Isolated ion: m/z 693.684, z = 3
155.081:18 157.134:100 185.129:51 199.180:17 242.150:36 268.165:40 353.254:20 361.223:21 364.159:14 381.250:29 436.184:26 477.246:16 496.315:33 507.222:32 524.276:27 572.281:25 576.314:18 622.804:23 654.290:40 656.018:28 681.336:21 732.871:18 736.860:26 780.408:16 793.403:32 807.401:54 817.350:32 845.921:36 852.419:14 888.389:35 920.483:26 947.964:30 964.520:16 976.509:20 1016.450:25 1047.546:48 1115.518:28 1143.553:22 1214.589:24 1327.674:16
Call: ALGFPEHLVVQAYFAC[Carbamidomethyl]EK
Confidence in the match: 0.99
Chemical formula: C97H143N23O26S | Explained intensity: 51% | Cleavages seen: 13 of 17 | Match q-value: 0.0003 | Protein: UV excision repair protein RAD23 (PSYICH_LOCUS12371, A0A9P0D8S6) | Precursor neutral mass: 2078.030 Da
Peak labels:
- a2, 157.13
- b2, 185.13
- y5, 654.29
- y14++, 845.92
- b3, 242.15
- y7, 888.39
- y4, 507.22
- y6, 817.35
- y16++, 947.96
- y9, 1115.52
- y3, 436.18
- y8, 1016.45
- y10, 1214.59
- y12++, 732.87
- internal-PEHLV, 576.31
- internal-PEHL, 477.25
- y11, 1327.67
- b9, 964.52
- internal-PEH, 364.16

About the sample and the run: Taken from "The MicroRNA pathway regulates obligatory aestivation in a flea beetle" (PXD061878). The sample was prepared from Psylliodes chrysocephalus. Conditions of this sample: material: whole body, adult females (pool of 4). Digestion protease: trypsin. Instrument and fragmentation method: Q Exactive, HCD.